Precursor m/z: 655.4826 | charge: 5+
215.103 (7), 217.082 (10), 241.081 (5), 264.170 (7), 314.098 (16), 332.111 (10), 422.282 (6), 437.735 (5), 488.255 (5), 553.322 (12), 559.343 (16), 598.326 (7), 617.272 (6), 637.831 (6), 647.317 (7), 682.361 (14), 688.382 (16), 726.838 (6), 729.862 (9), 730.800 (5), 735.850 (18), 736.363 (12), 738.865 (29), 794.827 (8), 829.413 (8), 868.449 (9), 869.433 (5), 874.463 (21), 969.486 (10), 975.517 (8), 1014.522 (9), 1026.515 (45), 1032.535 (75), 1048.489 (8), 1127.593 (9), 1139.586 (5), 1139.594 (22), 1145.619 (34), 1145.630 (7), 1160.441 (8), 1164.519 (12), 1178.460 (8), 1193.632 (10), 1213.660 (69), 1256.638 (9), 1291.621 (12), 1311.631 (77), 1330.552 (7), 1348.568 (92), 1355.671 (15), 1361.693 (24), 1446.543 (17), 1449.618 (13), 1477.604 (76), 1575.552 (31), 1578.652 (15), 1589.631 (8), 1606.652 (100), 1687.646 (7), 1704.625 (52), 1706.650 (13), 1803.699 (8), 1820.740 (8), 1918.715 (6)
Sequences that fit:
  AVQQHQHGYDS[Phospho]DEEVDSELGTWEHQLR [98%]
Calculated mass: 3272.3796 Da; Intensity explained: 48%; Bonds covered: 12 of 26; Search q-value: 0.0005; Species: Homo sapiens; Measured neutral mass: 3272.377 Da; Residues whose order the peaks leave open: A1-H7, G8-D10, S11-D12, S17-E18, H24-R27
Fragment matches:
  215.103 int(VD)
  217.082 int(SE)
  314.098 int(DSE-H2O)
  332.111 int(DSE)
  553.322 y4
  617.272 b11-H3PO4++
  682.361 y5
  726.838 y12-H2O++
  735.850 y12++
  829.413 b7
  868.449 y6
  969.486 y7
  1026.515 y8
  1139.594 y9
  1164.519 b10
  1348.568 b12-H3PO4
  1355.671 y11
  1446.543 b12
  1477.604 b13-H3PO4
  1606.652 b14-H3PO4
  1704.625 b14
  1803.699 b15
  1820.740 b16-H3PO4
  1918.715 b16

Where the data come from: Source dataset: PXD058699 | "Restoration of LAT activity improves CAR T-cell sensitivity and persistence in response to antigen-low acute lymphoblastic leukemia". The sample was prepared from Homo sapiens. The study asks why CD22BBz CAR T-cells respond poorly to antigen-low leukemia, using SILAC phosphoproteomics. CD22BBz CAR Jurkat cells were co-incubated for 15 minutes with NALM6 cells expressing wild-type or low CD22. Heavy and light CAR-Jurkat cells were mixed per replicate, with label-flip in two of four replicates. The peptides result from digestion with trypsin. Instrument = Q Exactive HF-X. Peaks come from MaxQuant's processed lists, in which most multiply charged fragments are given as 1+.